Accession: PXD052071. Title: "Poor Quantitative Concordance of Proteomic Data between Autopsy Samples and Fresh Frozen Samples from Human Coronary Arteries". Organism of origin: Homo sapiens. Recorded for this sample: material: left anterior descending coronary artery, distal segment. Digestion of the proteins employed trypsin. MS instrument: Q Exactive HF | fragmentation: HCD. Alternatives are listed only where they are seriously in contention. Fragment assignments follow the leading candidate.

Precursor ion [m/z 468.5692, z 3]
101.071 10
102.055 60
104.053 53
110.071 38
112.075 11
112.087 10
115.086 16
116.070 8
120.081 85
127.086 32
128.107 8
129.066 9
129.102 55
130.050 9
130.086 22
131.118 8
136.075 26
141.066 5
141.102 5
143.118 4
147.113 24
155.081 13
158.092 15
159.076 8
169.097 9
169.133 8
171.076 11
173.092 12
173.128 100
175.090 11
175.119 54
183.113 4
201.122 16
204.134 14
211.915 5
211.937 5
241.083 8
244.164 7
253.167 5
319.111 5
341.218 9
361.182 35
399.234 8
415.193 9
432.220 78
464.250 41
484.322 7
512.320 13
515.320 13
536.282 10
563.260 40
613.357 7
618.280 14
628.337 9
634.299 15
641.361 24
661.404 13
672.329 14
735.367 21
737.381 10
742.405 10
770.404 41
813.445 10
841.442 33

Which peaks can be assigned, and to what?
- 175.119: y1
- 361.182: y3
- 432.220: y4
- 563.260: y5
- 634.299: y6
- 399.234: b3
- 512.320: b4
- 641.361: b5
- 770.404: b6
- 841.442: b7
- 158.092: y1-NH3
- 415.193: y4-NH3
- 253.167: b2-NH3
- 127.086: b2-NH3(2+)
- 484.322: a4
- 742.405: a6
- 813.445: a7
- 102.055: immonium E
- 104.053: immonium M
- 112.087: immonium R-NH3

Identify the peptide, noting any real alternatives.
* IRELEEAMAGER (0.99)